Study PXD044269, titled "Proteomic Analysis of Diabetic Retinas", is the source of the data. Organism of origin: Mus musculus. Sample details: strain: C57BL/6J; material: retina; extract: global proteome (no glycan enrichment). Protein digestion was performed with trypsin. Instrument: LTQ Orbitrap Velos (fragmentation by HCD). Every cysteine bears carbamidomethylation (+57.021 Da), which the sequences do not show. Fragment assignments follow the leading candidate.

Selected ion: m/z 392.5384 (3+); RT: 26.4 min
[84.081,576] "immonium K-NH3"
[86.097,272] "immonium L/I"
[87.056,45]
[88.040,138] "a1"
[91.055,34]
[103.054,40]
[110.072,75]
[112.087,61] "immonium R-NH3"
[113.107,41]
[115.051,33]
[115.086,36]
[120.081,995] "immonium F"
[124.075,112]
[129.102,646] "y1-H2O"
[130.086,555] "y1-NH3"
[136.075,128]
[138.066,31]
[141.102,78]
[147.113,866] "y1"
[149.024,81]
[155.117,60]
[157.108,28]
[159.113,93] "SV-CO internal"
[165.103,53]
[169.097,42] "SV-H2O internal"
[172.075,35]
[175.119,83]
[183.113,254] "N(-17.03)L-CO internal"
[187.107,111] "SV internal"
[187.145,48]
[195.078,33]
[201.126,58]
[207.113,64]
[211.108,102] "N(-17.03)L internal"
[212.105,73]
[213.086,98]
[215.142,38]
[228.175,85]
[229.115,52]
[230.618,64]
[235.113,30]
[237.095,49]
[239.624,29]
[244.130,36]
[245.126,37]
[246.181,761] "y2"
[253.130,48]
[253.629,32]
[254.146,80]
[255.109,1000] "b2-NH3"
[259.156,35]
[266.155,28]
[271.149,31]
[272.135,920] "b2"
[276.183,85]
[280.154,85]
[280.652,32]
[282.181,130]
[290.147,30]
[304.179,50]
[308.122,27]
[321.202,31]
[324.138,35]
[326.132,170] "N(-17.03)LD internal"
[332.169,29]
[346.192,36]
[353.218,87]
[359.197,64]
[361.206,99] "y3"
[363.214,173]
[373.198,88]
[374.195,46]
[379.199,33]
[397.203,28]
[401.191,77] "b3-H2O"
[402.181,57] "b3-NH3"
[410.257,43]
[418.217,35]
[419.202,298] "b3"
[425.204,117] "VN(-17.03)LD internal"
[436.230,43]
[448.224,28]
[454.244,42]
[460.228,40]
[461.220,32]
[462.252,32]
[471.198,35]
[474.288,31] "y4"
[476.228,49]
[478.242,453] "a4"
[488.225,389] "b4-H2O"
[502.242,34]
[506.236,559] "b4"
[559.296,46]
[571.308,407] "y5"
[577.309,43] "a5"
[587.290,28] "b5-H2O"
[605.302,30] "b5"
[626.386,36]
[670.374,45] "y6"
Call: DRFSVN(-17.03)LDVK (confidence 0.90)
PTMs: ammonia loss on N6 | Theoretical neutral mass: 1174.5982 Da | Share of listed intensity explained: 74% | Cleavages seen: 8 of 9 | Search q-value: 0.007 | Taxon: Mus musculus | Order not shown by the fragments: D1-R2